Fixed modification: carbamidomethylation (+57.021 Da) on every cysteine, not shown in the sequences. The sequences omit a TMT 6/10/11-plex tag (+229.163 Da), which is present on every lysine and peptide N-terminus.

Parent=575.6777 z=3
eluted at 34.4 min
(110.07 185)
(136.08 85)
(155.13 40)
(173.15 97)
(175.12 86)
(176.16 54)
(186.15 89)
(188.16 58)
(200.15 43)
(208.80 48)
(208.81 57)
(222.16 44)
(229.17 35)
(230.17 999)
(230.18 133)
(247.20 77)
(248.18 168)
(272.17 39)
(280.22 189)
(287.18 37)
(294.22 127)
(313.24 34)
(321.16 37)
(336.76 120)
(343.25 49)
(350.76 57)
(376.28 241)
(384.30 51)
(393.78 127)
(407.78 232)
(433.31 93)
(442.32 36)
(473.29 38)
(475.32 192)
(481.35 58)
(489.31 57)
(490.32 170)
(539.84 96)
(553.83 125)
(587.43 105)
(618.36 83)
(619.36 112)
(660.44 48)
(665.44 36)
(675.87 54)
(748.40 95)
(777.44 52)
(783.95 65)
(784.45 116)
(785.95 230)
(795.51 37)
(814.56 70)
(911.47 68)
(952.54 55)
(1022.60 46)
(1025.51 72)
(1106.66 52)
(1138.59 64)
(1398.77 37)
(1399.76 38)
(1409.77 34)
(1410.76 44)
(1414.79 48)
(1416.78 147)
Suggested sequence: KLNYEENK - 0.99
Formula: C69[13C]12H132N15[15N]3O22
Precursor mass error: +2.1 ppm
Intensity explained: 45%
Bonds covered: 7 of 7
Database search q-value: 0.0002
Observed mass: 1724.011 Da
Peak labels: 376.28 = y1 | 490.32 = y2 | 619.36 = y3 | 748.40 = y4 | 911.47 = y5 | 1025.51 = y6 | 1138.59 = y7 | 587.43 = b1 | 294.22 = b1²⁺ | 350.76 = b2²⁺ | 814.56 = b3 | 407.78 = b3²⁺ | 489.31 = b4²⁺ | 1106.66 = b5 | 553.83 = b5²⁺ | 618.36 = b6²⁺ | 473.29 = y2-NH3 | 136.08 = Imm-Y | 230.17 = intact tag

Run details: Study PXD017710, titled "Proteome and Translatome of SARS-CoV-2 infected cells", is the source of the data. The biological source of the sample is Homo sapiens. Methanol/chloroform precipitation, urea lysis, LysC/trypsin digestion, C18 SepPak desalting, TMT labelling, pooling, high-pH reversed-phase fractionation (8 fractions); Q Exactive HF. The sample: run type: fraction series; material: cells; fraction: 5. Digestion: trypsin. Tandem mass spectra were obtained on Q Exactive HF by means of HCD fragmentation.